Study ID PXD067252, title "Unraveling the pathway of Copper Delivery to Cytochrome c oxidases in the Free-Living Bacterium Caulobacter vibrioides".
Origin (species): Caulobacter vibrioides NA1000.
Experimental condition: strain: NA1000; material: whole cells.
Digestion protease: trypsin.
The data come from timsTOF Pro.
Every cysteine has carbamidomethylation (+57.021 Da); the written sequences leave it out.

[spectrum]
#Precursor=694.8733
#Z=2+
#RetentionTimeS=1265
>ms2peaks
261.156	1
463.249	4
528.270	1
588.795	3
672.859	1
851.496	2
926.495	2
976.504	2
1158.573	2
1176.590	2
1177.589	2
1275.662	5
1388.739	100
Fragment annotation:
mz,ion
261.156,y3
463.249,y5
528.270,b5
588.795,y11^2
926.495,b8
976.504,y9
1158.573,y11-H2O
1176.590,y11
1177.589,y11 isotope
1275.662,y12
1388.739,prec
Assignment: LVAEDRLETTGGK
Reliability: 99%
Modifications: none
Molecular formula: C58H101N17O22
Error: +1.0 ppm
Share of listed intensity explained: 98%
Bonds covered: 6 of 12
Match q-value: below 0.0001
Species: Caulobacter vibrioides
Neutral mass: 1387.732 Da
Residues whose order the peaks leave open: A3-E4, R6-E8, G11-K13